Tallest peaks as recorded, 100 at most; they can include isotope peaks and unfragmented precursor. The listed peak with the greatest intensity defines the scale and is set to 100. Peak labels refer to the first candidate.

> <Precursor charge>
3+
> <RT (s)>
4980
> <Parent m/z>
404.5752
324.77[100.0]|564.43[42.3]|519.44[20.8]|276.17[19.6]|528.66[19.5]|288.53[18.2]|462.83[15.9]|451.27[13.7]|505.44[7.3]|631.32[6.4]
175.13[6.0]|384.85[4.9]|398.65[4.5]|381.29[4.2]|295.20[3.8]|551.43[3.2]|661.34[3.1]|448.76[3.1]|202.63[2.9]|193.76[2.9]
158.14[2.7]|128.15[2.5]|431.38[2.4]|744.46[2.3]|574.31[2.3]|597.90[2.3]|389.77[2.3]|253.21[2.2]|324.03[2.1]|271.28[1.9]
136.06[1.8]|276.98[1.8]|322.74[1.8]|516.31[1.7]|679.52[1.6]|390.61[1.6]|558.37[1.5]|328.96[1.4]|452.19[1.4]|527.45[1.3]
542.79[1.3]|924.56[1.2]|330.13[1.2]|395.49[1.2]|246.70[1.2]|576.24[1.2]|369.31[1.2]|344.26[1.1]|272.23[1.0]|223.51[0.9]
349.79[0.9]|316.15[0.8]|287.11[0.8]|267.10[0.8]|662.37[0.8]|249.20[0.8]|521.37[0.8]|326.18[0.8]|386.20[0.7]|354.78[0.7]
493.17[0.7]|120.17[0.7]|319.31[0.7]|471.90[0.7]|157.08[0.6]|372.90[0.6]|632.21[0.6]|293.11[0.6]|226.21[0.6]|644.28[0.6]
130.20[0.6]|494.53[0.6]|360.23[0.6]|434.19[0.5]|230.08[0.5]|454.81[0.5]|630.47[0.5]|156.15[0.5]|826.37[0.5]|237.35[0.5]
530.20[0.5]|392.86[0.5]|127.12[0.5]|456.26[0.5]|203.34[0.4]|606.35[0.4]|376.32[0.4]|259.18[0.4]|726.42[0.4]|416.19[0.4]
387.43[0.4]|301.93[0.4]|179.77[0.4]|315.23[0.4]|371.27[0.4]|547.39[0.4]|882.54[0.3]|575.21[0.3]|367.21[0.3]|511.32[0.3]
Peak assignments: y1-NH3 158.14, y1 175.13, b1++ 193.76, y2 288.53, b3++ 324.77, b4++ 381.29, y3 451.27, y3 isotope 452.19, b5++ 462.83, a2 505.44, b6++ 519.44, y4 564.43, b3-NH3 631.32, b3-NH3 isotope 632.21, y5-H2O 661.34, y5-H2O isotope 662.37, b4-NH3 744.46
Peptide call: [TMT6plex]-RFDLYLR
Certainty: 0.99
Molecular formula: C54[13C]4H91N14[15N]O13
Monoisotopic mass: 1210.7025 Da
Bond coverage: 5 of 6
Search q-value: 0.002
Protein: E3 ubiquitin-protein ligase HERC2 (PAPYR_6903, A0ABQ8UH86)
Precursor neutral mass: 1210.704 Da
Order not fixed by the main ion series: F2-D3

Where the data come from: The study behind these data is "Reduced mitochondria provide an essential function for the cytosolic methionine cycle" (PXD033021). This one is from Paratrimastix pyriformis. Conditions of this sample: material: cells; tmt channels: differential centrifugation subcellular fractions (LOPIT). Cleavage enzyme: trypsin. MS2 spectra: CID, acquired on Orbitrap Fusion. Fragment m/z values are accurate only to about 0.5.